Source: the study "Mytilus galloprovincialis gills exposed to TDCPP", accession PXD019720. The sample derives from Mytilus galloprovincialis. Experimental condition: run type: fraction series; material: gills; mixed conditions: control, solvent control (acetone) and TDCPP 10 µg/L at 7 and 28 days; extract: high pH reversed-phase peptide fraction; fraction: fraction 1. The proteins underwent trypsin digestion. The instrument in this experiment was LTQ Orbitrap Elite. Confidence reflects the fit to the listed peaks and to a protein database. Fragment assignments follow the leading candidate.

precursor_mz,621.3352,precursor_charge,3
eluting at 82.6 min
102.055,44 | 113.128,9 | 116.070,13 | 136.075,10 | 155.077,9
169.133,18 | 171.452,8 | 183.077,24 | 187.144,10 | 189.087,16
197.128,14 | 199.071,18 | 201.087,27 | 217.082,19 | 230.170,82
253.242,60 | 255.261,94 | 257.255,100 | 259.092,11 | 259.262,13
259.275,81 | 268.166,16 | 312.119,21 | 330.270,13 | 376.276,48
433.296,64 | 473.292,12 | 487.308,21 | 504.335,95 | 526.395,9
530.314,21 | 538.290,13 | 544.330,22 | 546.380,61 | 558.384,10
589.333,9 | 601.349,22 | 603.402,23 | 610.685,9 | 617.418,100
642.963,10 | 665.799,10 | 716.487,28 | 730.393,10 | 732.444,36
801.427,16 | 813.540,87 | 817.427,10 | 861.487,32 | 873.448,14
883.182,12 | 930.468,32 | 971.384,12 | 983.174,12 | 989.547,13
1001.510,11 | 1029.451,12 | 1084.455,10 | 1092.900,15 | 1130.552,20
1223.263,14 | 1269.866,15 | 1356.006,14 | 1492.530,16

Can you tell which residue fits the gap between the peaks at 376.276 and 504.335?
The gap amounts to 128.059; the matching residue is glutamine (Q) at residue mass 128.059.

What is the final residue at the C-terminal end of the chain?
Lysine [K].

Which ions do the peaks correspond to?
y1 +K(+229.16) = 376.276 | y2 +Q = 504.335 | y3 +V = 603.402 | y4 +E = 732.444 | y5 +E = 861.487 | y7 +GA = 989.547 | b2 +(+42.01)-AS = 201.087 | b6 = 873.448 | b7 +G = 930.468 | b8 +A = 1001.510 | b9 +E = 1130.552 | y2-NH3 = 487.308 | b2-H2O = 183.077 | b3-H2O = 312.119 | int. DK(+229.16)G = 530.314 | int. ADK(+229.16) = 544.330 | int. ADK(+229.16)G = 601.349 | imm(E) = 102.055 | tag ion = 230.170

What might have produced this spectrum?
(+42.01)-ASEADK(+229.16)GAEEVQK(+229.16) (confidence 99%)

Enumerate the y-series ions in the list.
y1, y2, y3, y4, y5 and y7.